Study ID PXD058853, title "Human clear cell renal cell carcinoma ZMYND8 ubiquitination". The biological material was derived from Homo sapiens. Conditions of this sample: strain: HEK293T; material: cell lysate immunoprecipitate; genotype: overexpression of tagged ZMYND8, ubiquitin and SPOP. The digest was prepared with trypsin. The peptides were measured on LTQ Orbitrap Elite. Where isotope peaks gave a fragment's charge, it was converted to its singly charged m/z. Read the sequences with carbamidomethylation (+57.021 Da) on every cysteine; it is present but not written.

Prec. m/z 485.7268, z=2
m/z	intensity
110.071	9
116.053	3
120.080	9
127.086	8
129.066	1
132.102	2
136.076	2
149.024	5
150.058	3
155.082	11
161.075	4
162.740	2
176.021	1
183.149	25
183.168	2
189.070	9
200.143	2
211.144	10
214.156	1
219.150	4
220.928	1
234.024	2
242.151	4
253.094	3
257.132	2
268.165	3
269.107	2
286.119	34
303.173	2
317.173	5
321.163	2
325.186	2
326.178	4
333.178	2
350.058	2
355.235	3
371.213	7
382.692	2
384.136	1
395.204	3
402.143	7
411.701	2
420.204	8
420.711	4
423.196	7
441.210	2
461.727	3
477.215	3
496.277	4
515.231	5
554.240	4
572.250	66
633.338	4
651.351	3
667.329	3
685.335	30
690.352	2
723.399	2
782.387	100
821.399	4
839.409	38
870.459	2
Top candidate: MGPLGLDHM - near certain
Modifications: none
Calculated monoisotopic mass: 969.4412 Da
Precursor error: -2.2 ppm
Explained intensity: 82%
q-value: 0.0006
Precursor neutral mass: 969.439 Da
Cleavage: one end was not made by the enzyme
Annotation: imm H = 110.071; internal GP-28 = 127.086; y1 = 150.058; internal GP = 155.082; a2 = 161.075; internal PL-28 = 183.149; b2 = 189.070; internal PL = 211.144; internal DH = 253.094; internal GPL = 268.165; y2-18 = 269.107; b3 = 286.119; internal GPLG = 325.186; y7-18^2 = 382.692; y3-18 = 384.136; y3 = 402.143; y8^2 = 420.204; internal GLDH = 423.196; p-17^2 = 477.215; internal PLGLD = 496.277; y4 = 515.231; y5-18 = 554.240; y5 = 572.250; internal PLGLDH = 633.338; y6-18 = 667.329; y6 = 685.335; y7 = 782.387; b8 = 821.399; y8 = 839.409